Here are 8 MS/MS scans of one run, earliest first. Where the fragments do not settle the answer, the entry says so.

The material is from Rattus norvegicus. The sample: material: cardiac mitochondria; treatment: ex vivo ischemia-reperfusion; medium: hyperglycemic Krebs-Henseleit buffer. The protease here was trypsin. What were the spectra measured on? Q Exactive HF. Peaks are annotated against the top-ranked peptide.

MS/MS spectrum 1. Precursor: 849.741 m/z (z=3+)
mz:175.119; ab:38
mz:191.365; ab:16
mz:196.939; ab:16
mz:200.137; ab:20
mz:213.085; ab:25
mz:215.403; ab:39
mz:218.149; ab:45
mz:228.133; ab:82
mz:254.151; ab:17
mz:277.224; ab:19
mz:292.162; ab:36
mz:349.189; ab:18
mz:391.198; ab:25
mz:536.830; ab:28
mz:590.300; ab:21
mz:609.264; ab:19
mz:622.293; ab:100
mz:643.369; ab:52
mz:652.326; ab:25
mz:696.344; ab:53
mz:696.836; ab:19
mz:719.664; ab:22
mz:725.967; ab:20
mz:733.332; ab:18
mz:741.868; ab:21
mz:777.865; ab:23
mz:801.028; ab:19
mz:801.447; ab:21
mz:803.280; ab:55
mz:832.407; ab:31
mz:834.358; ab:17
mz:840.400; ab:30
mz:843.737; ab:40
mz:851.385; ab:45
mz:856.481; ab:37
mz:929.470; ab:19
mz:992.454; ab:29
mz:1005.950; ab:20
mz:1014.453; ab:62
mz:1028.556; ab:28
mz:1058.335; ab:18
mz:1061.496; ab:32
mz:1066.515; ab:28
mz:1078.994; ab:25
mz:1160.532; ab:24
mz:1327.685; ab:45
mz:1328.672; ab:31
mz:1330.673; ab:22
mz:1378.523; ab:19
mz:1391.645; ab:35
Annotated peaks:
b2	228.133
y17 2+	1014.453
y12 2+	696.344
y7	851.385
y2	218.149
precursor-NH3 3+	843.737
b8	992.454
y9	1066.515
b3	391.198
y13 2+	777.865
y10 2+	590.300
y17-NH3 2+	1005.950
a2	200.137
y3	349.189
y7-NH3	834.358
Sequences that fit:
1) LNYKSQEEYPDLSKHNNHMAK at M+1, probability 0.99
Modified residues: none
Matched intensity: 34%
Bond coverage: 10 of 20
From protein: Creatine kinase M-type (Ckm, A6J8N1)
Protein positions: 12-32

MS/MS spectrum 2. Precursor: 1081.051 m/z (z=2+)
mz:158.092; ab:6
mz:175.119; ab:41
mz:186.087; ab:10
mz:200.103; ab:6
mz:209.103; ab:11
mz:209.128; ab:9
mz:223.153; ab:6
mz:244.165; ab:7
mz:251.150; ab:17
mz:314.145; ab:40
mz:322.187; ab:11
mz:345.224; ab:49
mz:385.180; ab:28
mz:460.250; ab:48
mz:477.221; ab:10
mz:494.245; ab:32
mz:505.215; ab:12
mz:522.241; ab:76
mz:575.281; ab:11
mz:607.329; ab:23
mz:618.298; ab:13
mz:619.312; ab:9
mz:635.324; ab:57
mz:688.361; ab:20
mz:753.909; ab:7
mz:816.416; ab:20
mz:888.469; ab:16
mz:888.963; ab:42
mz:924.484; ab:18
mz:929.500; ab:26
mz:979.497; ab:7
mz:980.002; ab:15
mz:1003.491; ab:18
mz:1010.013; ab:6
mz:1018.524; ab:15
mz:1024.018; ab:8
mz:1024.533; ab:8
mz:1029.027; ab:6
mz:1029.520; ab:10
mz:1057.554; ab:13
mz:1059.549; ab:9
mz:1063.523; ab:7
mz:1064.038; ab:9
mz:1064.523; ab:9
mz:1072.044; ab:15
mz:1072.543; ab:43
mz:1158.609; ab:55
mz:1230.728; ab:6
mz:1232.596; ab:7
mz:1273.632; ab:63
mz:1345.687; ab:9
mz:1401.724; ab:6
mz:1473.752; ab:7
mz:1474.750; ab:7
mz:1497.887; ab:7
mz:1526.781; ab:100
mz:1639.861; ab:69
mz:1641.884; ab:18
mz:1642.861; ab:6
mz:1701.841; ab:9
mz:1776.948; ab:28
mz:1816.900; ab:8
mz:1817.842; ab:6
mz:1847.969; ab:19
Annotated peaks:
y3	345.224
y4	460.250
y1	175.119
y6	688.361
precursor-H2O 2+	1072.044
b15	1701.841
y1-NH3	158.092
Sequences that fit:
1) YENELALRQGVEADIN[+0.9840]GLR, probability 0.60
2) YENELALRQGVEAIDN[+0.9840]GLR, probability 0.05
The order of two neighbouring residues is in doubt.

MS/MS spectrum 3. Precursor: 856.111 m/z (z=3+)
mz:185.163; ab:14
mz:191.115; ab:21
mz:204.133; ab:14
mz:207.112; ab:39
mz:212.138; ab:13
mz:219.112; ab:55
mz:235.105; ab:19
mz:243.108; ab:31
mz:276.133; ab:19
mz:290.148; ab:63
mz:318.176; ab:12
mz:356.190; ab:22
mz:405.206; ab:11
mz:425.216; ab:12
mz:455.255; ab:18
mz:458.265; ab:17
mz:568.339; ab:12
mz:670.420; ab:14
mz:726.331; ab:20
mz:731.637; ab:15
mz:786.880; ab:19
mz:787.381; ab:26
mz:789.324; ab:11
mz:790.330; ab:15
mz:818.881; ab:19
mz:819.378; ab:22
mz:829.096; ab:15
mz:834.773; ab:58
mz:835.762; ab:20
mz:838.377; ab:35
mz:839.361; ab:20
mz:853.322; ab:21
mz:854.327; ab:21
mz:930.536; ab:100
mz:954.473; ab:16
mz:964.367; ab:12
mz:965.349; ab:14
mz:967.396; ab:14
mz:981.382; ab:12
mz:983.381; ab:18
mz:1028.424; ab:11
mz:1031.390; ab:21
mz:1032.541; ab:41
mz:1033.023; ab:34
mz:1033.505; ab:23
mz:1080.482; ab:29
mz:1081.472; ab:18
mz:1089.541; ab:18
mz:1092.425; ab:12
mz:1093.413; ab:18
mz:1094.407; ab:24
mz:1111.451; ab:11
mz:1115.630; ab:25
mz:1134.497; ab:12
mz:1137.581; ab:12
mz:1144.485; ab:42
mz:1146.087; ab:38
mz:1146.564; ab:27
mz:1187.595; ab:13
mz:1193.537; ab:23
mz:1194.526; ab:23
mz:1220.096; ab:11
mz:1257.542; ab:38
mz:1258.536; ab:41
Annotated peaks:
y8	930.536
precursor-CH4SO 3+	834.773
y19 2+	1032.541
y21 2+	1146.087
y10	1115.630
b15 2+ iso1	819.378
b13 2+	726.331
b15 2+	818.881
b2	276.133
b10-NH3	1089.541
y4	458.265
y17 2+	954.473
y6	670.420
b22-H2O 2+	1187.595
b2-CH4SO	212.138
y21-NH3 2+	1137.581
Sequences that fit:
1) KM[+15.9949]NLGVGAYRDDN[+0.9840]GKPYVLPSVR, probability 0.55

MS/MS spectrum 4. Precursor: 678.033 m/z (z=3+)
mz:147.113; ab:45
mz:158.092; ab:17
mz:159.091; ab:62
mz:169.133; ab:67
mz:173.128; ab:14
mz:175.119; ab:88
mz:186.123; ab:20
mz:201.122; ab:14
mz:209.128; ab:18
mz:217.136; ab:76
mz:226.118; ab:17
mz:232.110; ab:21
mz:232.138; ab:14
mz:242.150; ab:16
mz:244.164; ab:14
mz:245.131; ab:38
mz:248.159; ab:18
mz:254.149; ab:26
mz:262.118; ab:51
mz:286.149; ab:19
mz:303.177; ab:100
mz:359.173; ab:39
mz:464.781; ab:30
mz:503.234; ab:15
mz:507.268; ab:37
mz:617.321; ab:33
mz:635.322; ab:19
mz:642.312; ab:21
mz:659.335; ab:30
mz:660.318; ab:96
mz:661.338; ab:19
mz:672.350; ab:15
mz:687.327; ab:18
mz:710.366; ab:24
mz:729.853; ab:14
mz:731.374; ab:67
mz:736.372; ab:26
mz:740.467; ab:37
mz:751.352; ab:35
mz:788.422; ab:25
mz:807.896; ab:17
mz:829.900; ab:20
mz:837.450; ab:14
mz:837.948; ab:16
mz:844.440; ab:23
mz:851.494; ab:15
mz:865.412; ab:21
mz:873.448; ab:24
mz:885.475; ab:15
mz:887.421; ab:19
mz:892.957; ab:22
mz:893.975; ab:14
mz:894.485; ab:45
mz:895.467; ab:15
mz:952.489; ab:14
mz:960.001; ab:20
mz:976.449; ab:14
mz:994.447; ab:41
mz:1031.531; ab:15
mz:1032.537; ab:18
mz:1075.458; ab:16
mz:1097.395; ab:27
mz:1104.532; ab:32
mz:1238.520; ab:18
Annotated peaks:
a2	217.136
y13 2+	731.374
y16 2+	894.485
y1	147.113
b3	359.173
b2	245.131
b10	1104.532
y8 2+	464.781
b16 2+	892.957
y17 2+	960.001
y2	248.159
y15 2+ iso1	837.948
y16-H2O 2+	885.475
precursor-NH3 3+	672.350
y15 2+	837.450
Sequences that fit:
1) IMNVIGEPIDERGPIKTK with a sodium ion in place of a proton (+21.982 Da) (unlocalised), probability 0.40

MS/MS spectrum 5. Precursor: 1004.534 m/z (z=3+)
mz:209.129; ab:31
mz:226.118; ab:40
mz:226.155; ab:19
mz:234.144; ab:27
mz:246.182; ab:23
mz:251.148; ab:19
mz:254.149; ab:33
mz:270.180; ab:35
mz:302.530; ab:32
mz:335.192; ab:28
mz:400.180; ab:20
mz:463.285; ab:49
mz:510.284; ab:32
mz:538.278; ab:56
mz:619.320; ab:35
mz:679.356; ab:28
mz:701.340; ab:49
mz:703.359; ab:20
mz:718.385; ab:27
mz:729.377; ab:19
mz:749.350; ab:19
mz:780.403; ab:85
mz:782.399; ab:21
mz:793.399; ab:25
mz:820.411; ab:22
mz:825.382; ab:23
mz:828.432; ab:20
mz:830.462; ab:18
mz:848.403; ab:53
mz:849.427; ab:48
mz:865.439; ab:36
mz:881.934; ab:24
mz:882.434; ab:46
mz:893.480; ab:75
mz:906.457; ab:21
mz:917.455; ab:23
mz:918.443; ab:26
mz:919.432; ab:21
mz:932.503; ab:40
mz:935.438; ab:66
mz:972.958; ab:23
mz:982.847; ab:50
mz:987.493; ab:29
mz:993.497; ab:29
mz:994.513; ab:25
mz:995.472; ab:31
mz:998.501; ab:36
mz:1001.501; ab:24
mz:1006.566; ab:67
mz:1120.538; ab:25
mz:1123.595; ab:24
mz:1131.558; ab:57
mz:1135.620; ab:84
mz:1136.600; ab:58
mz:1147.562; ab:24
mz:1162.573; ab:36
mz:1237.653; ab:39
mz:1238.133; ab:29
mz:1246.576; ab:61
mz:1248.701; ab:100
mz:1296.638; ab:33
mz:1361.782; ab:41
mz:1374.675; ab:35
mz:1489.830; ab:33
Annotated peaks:
y11	1248.701
y7	780.403
y10	1135.620
y8	893.480
y9	1006.566
b8	935.438
b11	1246.576
b10	1131.558
b5	538.278
b7	848.403
precursor-CH4SO 3+	982.847
b6	701.340
y4	463.285
b15 2+ iso1	882.434
y12	1361.782
precursor-NH3 3+	998.501
b12	1374.675
b3	270.180
y13	1489.830
a5	510.284
y6	679.356
y3	335.192
y2	234.144
b15 2+	881.934
b14 2+	825.382
a7	820.411
Sequences that fit:
1) VIGMHYFSPVDKM[+15.9949]QLLEIITTDKTSK at M+1, probability 0.99
Modified residues: oxidation on M13
Matched intensity: 54%
Bond coverage: 19 of 25
From protein: Trifunctional enzyme subunit alpha, mitochondrial (Hadha, Q64428)
Protein positions: 494-519

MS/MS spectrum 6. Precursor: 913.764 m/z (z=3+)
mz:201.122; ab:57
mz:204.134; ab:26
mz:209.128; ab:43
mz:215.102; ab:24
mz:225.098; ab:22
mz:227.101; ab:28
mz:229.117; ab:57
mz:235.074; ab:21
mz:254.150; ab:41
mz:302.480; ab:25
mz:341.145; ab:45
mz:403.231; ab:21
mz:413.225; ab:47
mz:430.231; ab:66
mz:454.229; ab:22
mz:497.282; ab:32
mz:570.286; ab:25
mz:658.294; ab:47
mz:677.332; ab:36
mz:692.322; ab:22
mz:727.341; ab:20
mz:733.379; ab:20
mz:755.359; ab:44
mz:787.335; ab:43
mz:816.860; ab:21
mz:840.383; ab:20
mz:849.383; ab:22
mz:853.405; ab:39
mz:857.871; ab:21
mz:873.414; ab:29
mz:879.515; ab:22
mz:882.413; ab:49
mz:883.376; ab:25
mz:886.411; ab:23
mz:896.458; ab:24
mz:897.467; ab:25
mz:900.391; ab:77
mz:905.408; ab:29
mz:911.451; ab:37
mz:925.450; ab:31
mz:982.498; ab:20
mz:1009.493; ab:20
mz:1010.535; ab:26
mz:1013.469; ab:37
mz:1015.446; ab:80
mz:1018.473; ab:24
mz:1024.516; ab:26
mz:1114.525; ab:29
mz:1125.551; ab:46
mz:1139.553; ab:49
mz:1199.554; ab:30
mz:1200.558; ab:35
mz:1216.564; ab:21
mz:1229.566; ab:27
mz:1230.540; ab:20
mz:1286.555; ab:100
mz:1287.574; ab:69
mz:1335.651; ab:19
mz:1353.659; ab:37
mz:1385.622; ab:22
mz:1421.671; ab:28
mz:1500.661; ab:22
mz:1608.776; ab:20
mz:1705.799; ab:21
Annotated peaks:
y11	1286.555
y8	1015.446
b24-H2O 2+	1287.574
y4	430.231
b2	229.117
a2	201.122
y7-H2O	882.413
b11	1139.553
y5	658.294
y6	787.335
b17-H2O 2+	853.405
b13	1353.659
b13 2+	677.332
b9	925.450
y9	1114.525
internal-PE	227.101
b10	1024.516
y2	204.134
y7-NH3	883.376
a9	897.467
b11 2+	570.286
internal-VD	215.102
y12	1385.622
b9-H2O 2+	454.229
y13	1500.661
b17-H2O	1705.799
y15 2+	857.871
b13-H2O	1335.651
Sequences that fit:
1) VEGDLKGPEVDVDVGDVDIEC[+125.0477]PEGK at M+1, probability 0.99
Modified residues: N-ethylmaleimide on C21
Matched intensity: 51%
Bond coverage: 13 of 24
From protein: AHNAK nucleoprotein (Ahnak, A0ABK0LFP9)
Protein positions: 1753-1777

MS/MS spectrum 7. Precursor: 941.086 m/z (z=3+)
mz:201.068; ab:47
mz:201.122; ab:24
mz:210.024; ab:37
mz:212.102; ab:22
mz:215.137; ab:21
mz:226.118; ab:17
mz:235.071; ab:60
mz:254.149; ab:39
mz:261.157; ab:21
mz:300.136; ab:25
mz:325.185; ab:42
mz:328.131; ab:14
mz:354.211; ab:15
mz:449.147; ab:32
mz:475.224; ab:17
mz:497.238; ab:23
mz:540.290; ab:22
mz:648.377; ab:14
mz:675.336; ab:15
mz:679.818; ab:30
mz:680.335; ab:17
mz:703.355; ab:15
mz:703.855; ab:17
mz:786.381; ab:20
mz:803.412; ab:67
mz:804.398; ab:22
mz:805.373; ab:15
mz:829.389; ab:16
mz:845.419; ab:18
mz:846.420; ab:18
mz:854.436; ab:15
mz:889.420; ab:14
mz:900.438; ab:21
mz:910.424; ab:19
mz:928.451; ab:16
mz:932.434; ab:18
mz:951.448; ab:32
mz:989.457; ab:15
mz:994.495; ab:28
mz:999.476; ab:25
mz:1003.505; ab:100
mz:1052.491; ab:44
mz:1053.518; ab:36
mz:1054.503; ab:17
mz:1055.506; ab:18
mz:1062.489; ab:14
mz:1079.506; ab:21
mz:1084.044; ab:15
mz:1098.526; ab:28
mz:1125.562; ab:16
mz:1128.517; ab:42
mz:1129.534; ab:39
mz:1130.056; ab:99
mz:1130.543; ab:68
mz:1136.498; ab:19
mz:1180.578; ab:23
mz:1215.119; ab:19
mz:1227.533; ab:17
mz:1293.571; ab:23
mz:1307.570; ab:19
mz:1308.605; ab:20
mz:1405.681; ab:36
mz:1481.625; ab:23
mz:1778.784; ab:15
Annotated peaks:
y9	1052.491
y19-NH3 2+	1128.517
y12	1405.681
y8	951.448
b3	449.147
y17 2+	999.476
y10	1180.578
y7	804.398
y7-H2O	786.381
y18-H2O 2+	1054.503
y12 2+ iso1	703.855
y4	475.224
y12 2+	703.355
internal-PQK	354.211
y6	675.336
y15 2+	889.420
Sequences that fit:
1) GYC[+125.0477]VM[+15.9949]QGYWGEPQKTFETVGQDR at M+1, probability 0.90
Modified residues: N-ethylmaleimide on C3 and oxidation on M5
Matched intensity: 22%
Bond coverage: 10 of 22

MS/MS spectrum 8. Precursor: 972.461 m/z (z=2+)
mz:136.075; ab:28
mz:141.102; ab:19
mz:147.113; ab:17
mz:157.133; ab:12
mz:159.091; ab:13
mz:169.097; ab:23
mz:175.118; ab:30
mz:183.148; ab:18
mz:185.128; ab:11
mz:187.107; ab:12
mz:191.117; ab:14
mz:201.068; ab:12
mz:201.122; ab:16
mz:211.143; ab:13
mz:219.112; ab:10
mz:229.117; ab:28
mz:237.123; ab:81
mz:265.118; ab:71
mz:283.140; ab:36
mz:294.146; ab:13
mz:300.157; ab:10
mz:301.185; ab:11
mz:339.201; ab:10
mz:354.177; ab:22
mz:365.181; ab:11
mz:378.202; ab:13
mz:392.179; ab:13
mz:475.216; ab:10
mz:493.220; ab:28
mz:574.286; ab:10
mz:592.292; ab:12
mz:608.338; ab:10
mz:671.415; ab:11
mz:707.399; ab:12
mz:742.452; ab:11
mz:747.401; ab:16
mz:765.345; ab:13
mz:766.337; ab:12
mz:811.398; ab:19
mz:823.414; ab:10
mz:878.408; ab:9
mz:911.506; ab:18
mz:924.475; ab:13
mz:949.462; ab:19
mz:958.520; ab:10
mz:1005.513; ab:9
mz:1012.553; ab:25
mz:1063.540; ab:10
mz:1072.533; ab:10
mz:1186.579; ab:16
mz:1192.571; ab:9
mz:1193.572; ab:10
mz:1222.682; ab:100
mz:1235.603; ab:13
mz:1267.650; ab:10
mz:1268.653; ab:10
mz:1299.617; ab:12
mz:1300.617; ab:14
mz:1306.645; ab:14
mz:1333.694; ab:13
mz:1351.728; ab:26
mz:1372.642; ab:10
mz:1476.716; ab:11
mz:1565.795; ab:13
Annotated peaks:
y7	811.398
y1	147.113
y7-CH4SO	747.401
a2	191.117
y10 iso1	1300.617
y11-CH4SO	1306.645
y10-CH4SO	1235.603
y8	924.475
y2	294.146
y10	1299.617
y3	365.181
y3-CH4SO	301.185
b2	219.112
Sequences that fit:
1) AFPAN[+0.9840]AAC[+125.0477]FLGFEIAM[+15.9949]K at M+1, probability 0.70